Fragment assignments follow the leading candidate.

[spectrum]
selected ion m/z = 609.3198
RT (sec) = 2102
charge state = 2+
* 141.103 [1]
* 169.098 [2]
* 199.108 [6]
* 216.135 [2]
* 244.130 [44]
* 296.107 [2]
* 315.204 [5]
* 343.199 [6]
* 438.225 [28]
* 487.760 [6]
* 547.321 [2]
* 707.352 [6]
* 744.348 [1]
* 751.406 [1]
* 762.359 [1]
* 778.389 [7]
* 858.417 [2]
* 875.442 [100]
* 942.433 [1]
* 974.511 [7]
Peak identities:
y_5+: 547.321
y_6+ +C[+57.0215]: 707.352
y_7+ +A: 778.389
y_8+ +P: 875.442
y_8++: 438.225
y_9+ +V: 974.511
y_9++: 487.760
b_3+ +SGV: 244.130
b_4+ +V: 343.199
y_8-NH3+: 858.417
a_3+: 216.135
a_4+: 315.204
internal-PA-CO: 141.103
internal-PA: 169.098
Candidates, best first:
* SGVVPAC[+57.0215]ARSTL - 0.90
PTMs: carbamidomethylation on C7 | Elemental formula: C50H88N16O17S | Monoisotopic mass: 1216.6234 Da | Mass error: +1.3 ppm | Intensity explained: 95% | Bonds covered: 5 of 11 | Protein: Monocyte differentiation antigen CD14 (CD14, P08571) | Residues: 346-357 | Measured neutral mass: 1216.625 Da | Residues whose order the peaks leave open: S1-V3, A8-L12

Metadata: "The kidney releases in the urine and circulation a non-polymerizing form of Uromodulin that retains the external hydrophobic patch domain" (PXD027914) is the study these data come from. The specimen is from Homo sapiens. The sample: method: Orbitrap Fusion Lumos, chymotrypsin digest, EThcD. The peptides come from proteins digested with chymotrypsin. The experiment used HCD for fragmentation.